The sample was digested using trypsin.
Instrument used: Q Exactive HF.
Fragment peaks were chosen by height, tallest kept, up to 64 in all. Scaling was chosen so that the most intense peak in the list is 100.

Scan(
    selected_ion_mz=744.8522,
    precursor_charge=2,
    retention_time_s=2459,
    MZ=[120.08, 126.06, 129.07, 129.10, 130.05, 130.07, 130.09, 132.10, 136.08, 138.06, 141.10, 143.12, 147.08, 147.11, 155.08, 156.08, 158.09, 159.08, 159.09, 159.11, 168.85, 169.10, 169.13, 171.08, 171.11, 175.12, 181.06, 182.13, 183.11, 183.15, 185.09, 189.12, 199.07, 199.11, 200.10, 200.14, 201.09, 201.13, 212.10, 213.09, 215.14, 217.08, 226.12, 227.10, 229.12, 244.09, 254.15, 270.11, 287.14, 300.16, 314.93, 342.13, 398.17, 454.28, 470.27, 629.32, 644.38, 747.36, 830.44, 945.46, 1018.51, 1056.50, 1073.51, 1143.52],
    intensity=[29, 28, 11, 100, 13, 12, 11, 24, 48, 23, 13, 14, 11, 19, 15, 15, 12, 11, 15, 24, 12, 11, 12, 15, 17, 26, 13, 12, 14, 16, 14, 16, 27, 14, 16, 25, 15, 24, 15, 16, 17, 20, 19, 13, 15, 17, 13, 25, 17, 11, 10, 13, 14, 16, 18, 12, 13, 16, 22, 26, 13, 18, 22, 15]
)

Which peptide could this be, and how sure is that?
ESAQQDADRAVEGL
Reliability: near certain

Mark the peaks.
y_1+ 132.10
y_2+ 189.12
y_6+ 644.38
y_8+ 830.44
y_9+ 945.46
y_10+ 1073.51
b_2+ 217.08
y_2-H2O+ 171.11
y_3-H2O+ 300.16
y_10-NH3+ 1056.50
b_2-H2O+ 199.07
b_3-H2O+ 270.11
b_4-H2O+ 398.17
SAQ internal 287.14

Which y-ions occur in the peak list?
y1, y2, y6, y8, y9 and y10.

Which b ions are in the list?
b2.

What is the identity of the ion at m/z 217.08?
What appears at m/z 217.08 is b_2+, namely the first 2 residues (ES), charge 1+.